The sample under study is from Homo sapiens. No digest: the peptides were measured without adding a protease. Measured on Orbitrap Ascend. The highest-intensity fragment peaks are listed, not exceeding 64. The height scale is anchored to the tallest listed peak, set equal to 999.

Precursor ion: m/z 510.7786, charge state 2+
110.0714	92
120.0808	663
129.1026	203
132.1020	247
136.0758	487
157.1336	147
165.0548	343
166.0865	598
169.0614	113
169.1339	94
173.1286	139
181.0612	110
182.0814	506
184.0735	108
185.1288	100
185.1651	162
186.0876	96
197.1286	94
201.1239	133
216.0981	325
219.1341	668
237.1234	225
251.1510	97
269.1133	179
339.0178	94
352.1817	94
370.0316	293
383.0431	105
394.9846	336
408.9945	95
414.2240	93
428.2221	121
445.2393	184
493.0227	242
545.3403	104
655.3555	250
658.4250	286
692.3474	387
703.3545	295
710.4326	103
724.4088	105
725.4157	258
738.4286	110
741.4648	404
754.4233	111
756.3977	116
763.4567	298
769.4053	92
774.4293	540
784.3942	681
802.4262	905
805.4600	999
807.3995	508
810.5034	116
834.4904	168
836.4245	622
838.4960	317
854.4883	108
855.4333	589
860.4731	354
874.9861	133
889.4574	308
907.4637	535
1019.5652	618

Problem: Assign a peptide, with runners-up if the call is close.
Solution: SQM[Oxidation]LRAVSL, 0.99

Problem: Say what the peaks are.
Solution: 132.1020 y1+ | 201.1239 y2-H2O+ | 216.0981 b2+ | 219.1341 y2+ | 352.1817 b6++ | 545.3403 y5+ | 658.4250 y6+ | 703.3545 b6+ | 738.4286 b7-CH4SO+ | 741.4648 y7-CH4SO+ | 774.4293 a7+ | 802.4262 b7+ | 805.4600 y7+ | 889.4574 b8+

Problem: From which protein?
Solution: Bromodomain adjacent to zinc finger domain protein 2A (BAZ2A, Q9UIF9), residues 1108 to 1116.

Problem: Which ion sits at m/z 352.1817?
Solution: The annotation at m/z 352.1817 is b6++, which stands for the first 6 residues (SQMLRA), charge 2+.

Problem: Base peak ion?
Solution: The peak at m/z 805.4600 is y7+: the last 7 residues (MLRAVSL), charge 1+.